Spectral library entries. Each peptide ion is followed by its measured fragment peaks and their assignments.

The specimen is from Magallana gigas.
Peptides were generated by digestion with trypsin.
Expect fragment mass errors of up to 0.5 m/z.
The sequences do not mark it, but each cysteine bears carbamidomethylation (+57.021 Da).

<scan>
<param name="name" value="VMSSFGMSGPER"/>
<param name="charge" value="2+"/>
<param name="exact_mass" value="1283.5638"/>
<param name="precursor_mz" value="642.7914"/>
<data>
<pt mz="231.15" intensity="7" ion="b2"/>
<pt mz="401.29" intensity="9" ion="y3"/>
<pt mz="430.17" intensity="11"/>
<pt mz="458.29" intensity="26" ion="y4"/>
<pt mz="459.32" intensity="7" ion="y4 13C"/>
<pt mz="507.42" intensity="7"/>
<pt mz="527.58" intensity="14"/>
<pt mz="528.27" intensity="15" ion="y5-NH3"/>
<pt mz="534.10" intensity="9"/>
<pt mz="535.48" intensity="7"/>
<pt mz="545.28" intensity="32" ion="y5"/>
<pt mz="546.28" intensity="8" ion="y5 13C"/>
<pt mz="552.23" intensity="10" ion="b5"/>
<pt mz="555.57" intensity="8"/>
<pt mz="560.56" intensity="7"/>
<pt mz="569.91" intensity="10"/>
<pt mz="586.40" intensity="6"/>
<pt mz="591.35" intensity="12"/>
<pt mz="592.19" intensity="7"/>
<pt mz="593.36" intensity="17" ion="y11++"/>
<pt mz="594.26" intensity="15"/>
<pt mz="597.41" intensity="7"/>
<pt mz="607.27" intensity="7"/>
<pt mz="609.47" intensity="10"/>
<pt mz="610.52" intensity="14"/>
<pt mz="611.44" intensity="10"/>
<pt mz="612.43" intensity="8"/>
<pt mz="616.51" intensity="6"/>
<pt mz="621.58" intensity="7"/>
<pt mz="624.61" intensity="29"/>
<pt mz="625.34" intensity="30"/>
<pt mz="626.35" intensity="8"/>
<pt mz="628.33" intensity="7"/>
<pt mz="630.51" intensity="13"/>
<pt mz="631.15" intensity="20"/>
<pt mz="633.03" intensity="23"/>
<pt mz="633.96" intensity="100" ion="p-H2O++"/>
<pt mz="634.83" intensity="8"/>
<pt mz="655.64" intensity="9"/>
<pt mz="657.31" intensity="11"/>
<pt mz="676.35" intensity="13" ion="y6"/>
<pt mz="690.23" intensity="8"/>
<pt mz="691.12" intensity="9"/>
<pt mz="693.39" intensity="10"/>
<pt mz="722.42" intensity="11"/>
<pt mz="724.65" intensity="21"/>
<pt mz="725.43" intensity="7"/>
<pt mz="733.32" intensity="52" ion="y7"/>
<pt mz="734.35" intensity="13" ion="y7 13C"/>
<pt mz="740.26" intensity="12" ion="b7"/>
<pt mz="748.59" intensity="12"/>
<pt mz="770.41" intensity="7"/>
<pt mz="809.40" intensity="9" ion="b8-H2O"/>
<pt mz="827.31" intensity="6" ion="b8"/>
<pt mz="849.62" intensity="45"/>
<pt mz="850.44" intensity="7"/>
<pt mz="880.37" intensity="17" ion="y8"/>
<pt mz="881.35" intensity="8" ion="y8 13C"/>
<pt mz="884.30" intensity="10" ion="b9"/>
<pt mz="967.38" intensity="13" ion="y9"/>
<pt mz="1054.45" intensity="52" ion="y10"/>
<pt mz="1055.48" intensity="19" ion="y10 13C"/>
<pt mz="1070.44" intensity="15"/>
<pt mz="1071.42" intensity="9"/>
</data>
</scan>
Match confidence: very high, 99%

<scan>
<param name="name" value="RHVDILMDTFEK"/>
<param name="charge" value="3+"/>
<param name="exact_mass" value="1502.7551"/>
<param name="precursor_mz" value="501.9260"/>
<data>
<pt mz="199.26" intensity="3"/>
<pt mz="247.24" intensity="3"/>
<pt mz="254.81" intensity="16" ion="b4++"/>
<pt mz="294.22" intensity="3" ion="b2"/>
<pt mz="297.34" intensity="9"/>
<pt mz="311.37" intensity="30" ion="b5++"/>
<pt mz="344.98" intensity="6"/>
<pt mz="353.97" intensity="25"/>
<pt mz="358.94" intensity="3"/>
<pt mz="361.38" intensity="3"/>
<pt mz="367.92" intensity="61" ion="b6++"/>
<pt mz="379.86" intensity="3"/>
<pt mz="385.90" intensity="27" ion="y6++"/>
<pt mz="387.08" intensity="3"/>
<pt mz="401.36" intensity="20"/>
<pt mz="402.35" intensity="4"/>
<pt mz="419.40" intensity="5"/>
<pt mz="423.30" intensity="4" ion="y3"/>
<pt mz="433.41" intensity="17" ion="b7++ or y7-H2O++"/>
<pt mz="434.32" intensity="3"/>
<pt mz="435.73" intensity="6"/>
<pt mz="442.38" intensity="30" ion="y7++"/>
<pt mz="443.35" intensity="6"/>
<pt mz="474.36" intensity="3"/>
<pt mz="475.53" intensity="3"/>
<pt mz="483.51" intensity="4"/>
<pt mz="484.34" intensity="8"/>
<pt mz="485.24" intensity="3"/>
<pt mz="486.74" intensity="3"/>
<pt mz="490.68" intensity="18" ion="b8++"/>
<pt mz="491.41" intensity="10"/>
<pt mz="492.58" intensity="7"/>
<pt mz="493.46" intensity="10"/>
<pt mz="495.59" intensity="4"/>
<pt mz="508.29" intensity="20" ion="b4"/>
<pt mz="509.27" intensity="7" ion="b4 13C"/>
<pt mz="524.29" intensity="12" ion="y4"/>
<pt mz="525.28" intensity="4" ion="y4 13C"/>
<pt mz="541.39" intensity="5" ion="b9++"/>
<pt mz="566.18" intensity="3"/>
<pt mz="574.94" intensity="3"/>
<pt mz="588.63" intensity="4"/>
<pt mz="591.51" intensity="3"/>
<pt mz="605.60" intensity="6"/>
<pt mz="606.48" intensity="6"/>
<pt mz="621.38" intensity="78" ion="b5"/>
<pt mz="622.39" intensity="26" ion="b5 13C"/>
<pt mz="623.46" intensity="6"/>
<pt mz="631.78" intensity="3"/>
<pt mz="639.33" intensity="60" ion="y5"/>
<pt mz="640.37" intensity="17" ion="y5 13C"/>
<pt mz="641.35" intensity="3"/>
<pt mz="678.65" intensity="3"/>
<pt mz="679.51" intensity="14" ion="b11++"/>
<pt mz="680.38" intensity="3"/>
<pt mz="734.49" intensity="30" ion="b6"/>
<pt mz="735.47" intensity="11" ion="b6 13C"/>
<pt mz="752.40" intensity="5" ion="y6-H2O"/>
<pt mz="758.54" intensity="10"/>
<pt mz="770.39" intensity="100" ion="y6"/>
<pt mz="771.36" intensity="33" ion="y6 13C"/>
<pt mz="772.42" intensity="11"/>
<pt mz="883.45" intensity="17" ion="y7"/>
<pt mz="884.45" intensity="7" ion="y7 13C"/>
</data>
</scan>
Match confidence: very high, 99%

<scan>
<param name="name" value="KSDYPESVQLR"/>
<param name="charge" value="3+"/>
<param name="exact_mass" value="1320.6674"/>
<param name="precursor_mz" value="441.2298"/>
<data>
<pt mz="226.12" intensity="9"/>
<pt mz="227.16" intensity="6"/>
<pt mz="234.14" intensity="6"/>
<pt mz="243.13" intensity="12"/>
<pt mz="244.16" intensity="6"/>
<pt mz="258.24" intensity="6" ion="y4++"/>
<pt mz="261.17" intensity="7"/>
<pt mz="262.18" intensity="8"/>
<pt mz="288.24" intensity="15" ion="y2"/>
<pt mz="296.19" intensity="10" ion="b5++"/>
<pt mz="301.77" intensity="20" ion="y5++"/>
<pt mz="346.77" intensity="8"/>
<pt mz="360.78" intensity="36" ion="b6++"/>
<pt mz="362.38" intensity="6"/>
<pt mz="383.92" intensity="12"/>
<pt mz="395.20" intensity="11" ion="b7-H2O++"/>
<pt mz="402.83" intensity="10"/>
<pt mz="404.23" intensity="22" ion="b7++"/>
<pt mz="405.86" intensity="21"/>
<pt mz="409.18" intensity="9"/>
<pt mz="410.31" intensity="10"/>
<pt mz="414.99" intensity="13" ion="y7++"/>
<pt mz="416.30" intensity="62" ion="y3"/>
<pt mz="417.36" intensity="12" ion="y3 13C"/>
<pt mz="418.61" intensity="4"/>
<pt mz="419.45" intensity="4"/>
<pt mz="420.43" intensity="9"/>
<pt mz="422.43" intensity="9"/>
<pt mz="423.49" intensity="97"/>
<pt mz="424.26" intensity="23"/>
<pt mz="426.49" intensity="6"/>
<pt mz="429.48" intensity="100"/>
<pt mz="430.59" intensity="20"/>
<pt mz="431.60" intensity="27"/>
<pt mz="432.37" intensity="71"/>
<pt mz="433.50" intensity="16"/>
<pt mz="435.08" intensity="50"/>
<pt mz="453.86" intensity="17" ion="b8++"/>
<pt mz="473.36" intensity="6"/>
<pt mz="494.18" intensity="33" ion="b4"/>
<pt mz="495.22" intensity="8" ion="b4 13C"/>
<pt mz="508.00" intensity="8"/>
<pt mz="508.82" intensity="9"/>
<pt mz="515.29" intensity="12" ion="y4"/>
<pt mz="516.40" intensity="5" ion="y4 13C"/>
<pt mz="517.74" intensity="16" ion="b9++"/>
<pt mz="522.51" intensity="6"/>
<pt mz="523.41" intensity="15"/>
<pt mz="531.93" intensity="5"/>
<pt mz="574.39" intensity="5"/>
<pt mz="588.32" intensity="5" ion="y10-H2O++"/>
<pt mz="597.30" intensity="4" ion="y10++"/>
<pt mz="602.33" intensity="37" ion="y5"/>
<pt mz="603.45" intensity="12" ion="y5 13C"/>
<pt mz="619.33" intensity="14"/>
<pt mz="620.26" intensity="14"/>
<pt mz="637.28" intensity="18"/>
<pt mz="638.30" intensity="34"/>
<pt mz="639.33" intensity="12"/>
<pt mz="713.46" intensity="5" ion="y6-H2O"/>
<pt mz="720.39" intensity="14" ion="b6"/>
<pt mz="776.35" intensity="6"/>
<pt mz="789.40" intensity="12" ion="b7-H2O"/>
<pt mz="807.38" intensity="8" ion="b7"/>
</data>
</scan>
Match confidence: very high, 99%

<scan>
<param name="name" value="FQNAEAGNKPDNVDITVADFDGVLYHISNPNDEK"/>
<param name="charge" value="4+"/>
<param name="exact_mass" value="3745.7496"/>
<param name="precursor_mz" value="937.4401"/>
<data>
<pt mz="693.58" intensity="13"/>
<pt mz="743.27" intensity="11"/>
<pt mz="751.08" intensity="13"/>
<pt mz="800.66" intensity="10"/>
<pt mz="801.39" intensity="9"/>
<pt mz="803.42" intensity="10"/>
<pt mz="822.11" intensity="10"/>
<pt mz="840.59" intensity="11"/>
<pt mz="858.53" intensity="12"/>
<pt mz="874.69" intensity="23"/>
<pt mz="875.56" intensity="10"/>
<pt mz="884.58" intensity="10"/>
<pt mz="886.76" intensity="20"/>
<pt mz="897.27" intensity="10"/>
<pt mz="898.63" intensity="19"/>
<pt mz="899.66" intensity="17"/>
<pt mz="902.84" intensity="27"/>
<pt mz="907.58" intensity="18" ion="b17++"/>
<pt mz="908.72" intensity="11"/>
<pt mz="911.68" intensity="14"/>
<pt mz="916.24" intensity="21" ion="y8"/>
<pt mz="917.25" intensity="19"/>
<pt mz="919.55" intensity="18"/>
<pt mz="920.54" intensity="11"/>
<pt mz="922.73" intensity="11"/>
<pt mz="923.78" intensity="10"/>
<pt mz="924.76" intensity="17"/>
<pt mz="926.26" intensity="9"/>
<pt mz="958.80" intensity="9"/>
<pt mz="967.72" intensity="93" ion="y17++"/>
<pt mz="968.73" intensity="31"/>
<pt mz="972.71" intensity="9"/>
<pt mz="997.69" intensity="9"/>
<pt mz="1017.16" intensity="40" ion="y18++"/>
<pt mz="1018.05" intensity="14"/>
<pt mz="1024.36" intensity="12"/>
<pt mz="1029.70" intensity="29"/>
<pt mz="1030.45" intensity="32"/>
<pt mz="1038.67" intensity="9"/>
<pt mz="1053.02" intensity="19"/>
<pt mz="1053.63" intensity="43" ion="y9 or y29+++"/>
<pt mz="1054.42" intensity="22"/>
<pt mz="1067.76" intensity="69" ion="y19++"/>
<pt mz="1068.48" intensity="27"/>
<pt mz="1069.19" intensity="11"/>
<pt mz="1090.24" intensity="11"/>
<pt mz="1091.08" intensity="10"/>
<pt mz="1094.44" intensity="9"/>
<pt mz="1096.35" intensity="30"/>
<pt mz="1096.98" intensity="30"/>
<pt mz="1108.79" intensity="10"/>
<pt mz="1120.27" intensity="34"/>
<pt mz="1124.25" intensity="24" ion="y20++"/>
<pt mz="1125.25" intensity="15"/>
<pt mz="1152.45" intensity="18"/>
<pt mz="1153.40" intensity="11"/>
<pt mz="1158.03" intensity="68" ion="y32+++ or b32+++"/>
<pt mz="1158.76" intensity="100"/>
<pt mz="1162.57" intensity="10"/>
<pt mz="1173.59" intensity="10"/>
<pt mz="1181.80" intensity="61" ion="y21++"/>
<pt mz="1182.77" intensity="35"/>
<pt mz="1200.99" intensity="10"/>
<pt mz="1204.90" intensity="14"/>
</data>
</scan>
Match confidence: very high, 99%

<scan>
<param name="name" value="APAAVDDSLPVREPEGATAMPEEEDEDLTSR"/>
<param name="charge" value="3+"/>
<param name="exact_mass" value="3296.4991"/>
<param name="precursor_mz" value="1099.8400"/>
<data>
<pt mz="476.40" intensity="9" ion="y4"/>
<pt mz="660.42" intensity="21" ion="y11++"/>
<pt mz="720.39" intensity="7" ion="y6"/>
<pt mz="726.07" intensity="11" ion="y12++"/>
<pt mz="774.49" intensity="6" ion="b15++"/>
<pt mz="803.15" intensity="7" ion="b16++"/>
<pt mz="822.53" intensity="9" ion="b9-H2O"/>
<pt mz="835.64" intensity="7"/>
<pt mz="838.78" intensity="9"/>
<pt mz="839.60" intensity="6"/>
<pt mz="840.62" intensity="7" ion="b9"/>
<pt mz="867.37" intensity="6"/>
<pt mz="880.16" intensity="7" ion="b18-H2O++"/>
<pt mz="889.04" intensity="10" ion="b18++"/>
<pt mz="902.36" intensity="6"/>
<pt mz="906.29" intensity="6"/>
<pt mz="915.79" intensity="13"/>
<pt mz="924.66" intensity="17" ion="b19++"/>
<pt mz="925.67" intensity="13"/>
<pt mz="976.51" intensity="6"/>
<pt mz="981.28" intensity="16" ion="b20-H2O++"/>
<pt mz="982.13" intensity="14"/>
<pt mz="989.20" intensity="14" ion="y18++"/>
<pt mz="990.24" intensity="47" ion="b20++"/>
<pt mz="991.22" intensity="30"/>
<pt mz="1008.57" intensity="7" ion="a11"/>
<pt mz="1056.66" intensity="8"/>
<pt mz="1058.59" intensity="7"/>
<pt mz="1065.24" intensity="18"/>
<pt mz="1066.05" intensity="9"/>
<pt mz="1071.65" intensity="9"/>
<pt mz="1076.62" intensity="13" ion="y30+++ or y9-NH3"/>
<pt mz="1077.88" intensity="8"/>
<pt mz="1082.50" intensity="9"/>
<pt mz="1088.49" intensity="8"/>
<pt mz="1131.79" intensity="6" ion="y20++"/>
<pt mz="1132.56" intensity="7"/>
<pt mz="1229.91" intensity="63" ion="y22++"/>
<pt mz="1230.60" intensity="31"/>
<pt mz="1286.36" intensity="15" ion="y23++"/>
<pt mz="1319.65" intensity="100" ion="y11"/>
<pt mz="1320.60" intensity="70" ion="y11 13C"/>
<pt mz="1321.66" intensity="28"/>
<pt mz="1322.67" intensity="10"/>
<pt mz="1329.96" intensity="15" ion="y24++"/>
<pt mz="1330.98" intensity="16"/>
<pt mz="1387.63" intensity="13"/>
<pt mz="1388.48" intensity="11"/>
<pt mz="1445.33" intensity="51"/>
<pt mz="1446.51" intensity="14"/>
<pt mz="1450.62" intensity="21" ion="y12"/>
<pt mz="1451.70" intensity="21" ion="y12 13C"/>
<pt mz="1452.63" intensity="10"/>
<pt mz="1494.54" intensity="19" ion="y27++"/>
<pt mz="1495.19" intensity="10"/>
<pt mz="1495.82" intensity="6"/>
<pt mz="1521.80" intensity="9" ion="y13"/>
<pt mz="1530.06" intensity="7" ion="y28++"/>
<pt mz="1531.01" intensity="7"/>
<pt mz="1565.59" intensity="7" ion="y29++"/>
<pt mz="1566.60" intensity="10"/>
<pt mz="1622.88" intensity="6" ion="y14"/>
<pt mz="1979.86" intensity="6"/>
<pt mz="1980.86" intensity="9"/>
</data>
</scan>
Match confidence: very high, 99%